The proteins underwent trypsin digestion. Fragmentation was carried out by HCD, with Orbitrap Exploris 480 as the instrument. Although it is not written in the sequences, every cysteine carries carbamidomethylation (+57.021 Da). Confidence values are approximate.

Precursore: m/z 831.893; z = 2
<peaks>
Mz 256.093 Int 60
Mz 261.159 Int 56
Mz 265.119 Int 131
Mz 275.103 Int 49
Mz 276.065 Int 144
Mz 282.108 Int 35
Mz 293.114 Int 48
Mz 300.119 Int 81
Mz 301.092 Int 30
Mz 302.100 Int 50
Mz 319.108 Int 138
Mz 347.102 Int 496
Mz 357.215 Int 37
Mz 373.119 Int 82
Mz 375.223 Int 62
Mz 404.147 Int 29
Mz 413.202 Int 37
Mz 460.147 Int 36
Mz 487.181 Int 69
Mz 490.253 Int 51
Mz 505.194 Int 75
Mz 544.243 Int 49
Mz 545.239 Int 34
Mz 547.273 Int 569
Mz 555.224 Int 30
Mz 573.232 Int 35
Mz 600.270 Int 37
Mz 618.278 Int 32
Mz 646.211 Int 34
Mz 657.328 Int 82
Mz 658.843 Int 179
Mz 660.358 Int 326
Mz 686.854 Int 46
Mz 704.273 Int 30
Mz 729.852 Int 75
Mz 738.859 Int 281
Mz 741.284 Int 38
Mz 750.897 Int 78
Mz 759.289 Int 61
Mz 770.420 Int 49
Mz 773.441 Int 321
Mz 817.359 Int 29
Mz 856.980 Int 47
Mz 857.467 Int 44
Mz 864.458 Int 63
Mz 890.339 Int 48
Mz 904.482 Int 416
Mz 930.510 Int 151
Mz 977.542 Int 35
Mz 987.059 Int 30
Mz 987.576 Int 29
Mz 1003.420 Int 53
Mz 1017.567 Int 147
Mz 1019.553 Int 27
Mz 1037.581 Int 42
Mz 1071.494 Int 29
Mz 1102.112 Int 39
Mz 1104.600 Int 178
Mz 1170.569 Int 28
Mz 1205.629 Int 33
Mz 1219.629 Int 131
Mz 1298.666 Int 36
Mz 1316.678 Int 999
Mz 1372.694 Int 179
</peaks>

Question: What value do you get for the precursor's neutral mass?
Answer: Computed: 1661.771 Da. Method: (m/z − 1.00728) × 2.

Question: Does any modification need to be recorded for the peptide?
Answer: No, none to report.

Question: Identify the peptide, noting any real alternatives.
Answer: ADCPDSLMLIGDEVK, probability 99%

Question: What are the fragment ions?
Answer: y12 = 1316.678; y5 = 547.273; b3 = 347.102; y8 = 904.482; y6 = 660.358; y7 = 773.441; y13++ = 738.859; y12++ = 658.843; y10 = 1104.600; y9 = 1017.567; int(DC) = 276.065; a3 = 319.108; y11 = 1219.629; int(PDSLML) = 657.328; int(DCP) = 373.119; int(PDS) = 300.119; y13-H2O++ = 729.852; y3 = 375.223; b9 = 1003.420; y4 = 490.253; int(GDE) = 302.100; int(PDSLM) = 544.243; b8 = 890.339; b7-H2O = 741.284; y3-H2O = 357.215; int(PDSL) = 413.202; y12-H2O = 1298.666; int(CPDS) = 460.147; int(PDS-H2O) = 282.108; b6 = 646.211

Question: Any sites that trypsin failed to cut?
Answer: Zero.